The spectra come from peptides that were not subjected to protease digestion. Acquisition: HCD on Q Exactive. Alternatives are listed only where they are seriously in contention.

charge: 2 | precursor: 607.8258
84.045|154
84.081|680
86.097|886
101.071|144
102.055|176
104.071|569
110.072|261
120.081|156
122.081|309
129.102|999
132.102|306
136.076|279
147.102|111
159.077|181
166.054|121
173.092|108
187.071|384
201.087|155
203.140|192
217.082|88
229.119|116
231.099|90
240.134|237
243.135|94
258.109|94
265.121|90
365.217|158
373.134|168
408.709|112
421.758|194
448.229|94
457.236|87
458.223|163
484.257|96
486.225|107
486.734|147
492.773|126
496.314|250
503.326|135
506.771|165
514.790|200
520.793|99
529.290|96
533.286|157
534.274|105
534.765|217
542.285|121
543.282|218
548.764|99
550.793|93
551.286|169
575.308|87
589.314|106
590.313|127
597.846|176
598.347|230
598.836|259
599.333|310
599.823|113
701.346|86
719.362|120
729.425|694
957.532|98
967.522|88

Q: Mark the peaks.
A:
y1 132.102
y4 503.326
y6 729.425
y6 2+ 365.217
y7 2+ 421.758
y8 957.532
y9 2+ 514.790
b2 187.071
b3 258.109
b4 373.134
b5 486.225
b10 2+ 542.285
a2 159.077
a5 458.223
imm(E-H2O) 84.045
imm(K-NH3) 84.081
imm(L/I) 86.097
imm(E) 102.055

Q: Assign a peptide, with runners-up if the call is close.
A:
#1 GEADLPEKRSL (very likely, 90%)

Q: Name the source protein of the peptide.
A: Formiminotransferase N-terminal subdomain-containing protein (FTCDNL1, E5RQL4), residues 89 to 99.

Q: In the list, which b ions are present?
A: b2, b3, b4, b5 and b10.